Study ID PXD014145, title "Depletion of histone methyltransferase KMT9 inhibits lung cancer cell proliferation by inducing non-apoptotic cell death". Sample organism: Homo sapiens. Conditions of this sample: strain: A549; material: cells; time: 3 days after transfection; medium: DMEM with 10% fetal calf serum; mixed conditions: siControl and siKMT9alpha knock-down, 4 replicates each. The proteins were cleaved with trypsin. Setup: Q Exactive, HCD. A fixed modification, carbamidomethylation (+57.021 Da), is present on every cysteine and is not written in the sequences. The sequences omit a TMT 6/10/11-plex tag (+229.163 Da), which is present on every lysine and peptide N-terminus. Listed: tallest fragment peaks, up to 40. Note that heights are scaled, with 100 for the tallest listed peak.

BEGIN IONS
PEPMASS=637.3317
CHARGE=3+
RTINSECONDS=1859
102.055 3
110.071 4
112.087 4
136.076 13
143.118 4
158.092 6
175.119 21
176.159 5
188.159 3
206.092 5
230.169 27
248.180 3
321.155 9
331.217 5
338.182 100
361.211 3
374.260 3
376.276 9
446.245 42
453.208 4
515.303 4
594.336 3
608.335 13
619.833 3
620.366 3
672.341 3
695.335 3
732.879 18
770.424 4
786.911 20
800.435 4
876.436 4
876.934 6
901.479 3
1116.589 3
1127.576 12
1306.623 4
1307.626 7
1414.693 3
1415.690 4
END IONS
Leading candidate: TDPEKGEIEDYR - very likely
Mods: only the fixed ones
Calculated mass: 1908.9835 Da
Error: -5.3 ppm
Matched intensity: 76%
Backbone bonds with an ion: 8 of 11
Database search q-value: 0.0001
Organism: Homo sapiens
Precursor neutral mass: 1908.973 Da
Order not shown by the fragments: P3-E4, G6-E7, I8-E9
Peak labels: 175.119: y1 | 338.182: y2 | 453.208: y3 | 695.335: y5 | 619.833: y8^2 | 732.879: y10^2 | 331.217: b1 | 446.245: b2 | 672.341: b4 | 515.303: b5^2 | 608.335: b7^2 | 786.911: b10^2 | 158.092: y1-NH3 | 321.155: y2-NH3 | 770.424: internal-PEKGE | 102.055: imm. E | 112.087: imm. R-NH3 | 136.076: imm. Y | 230.169: whole tag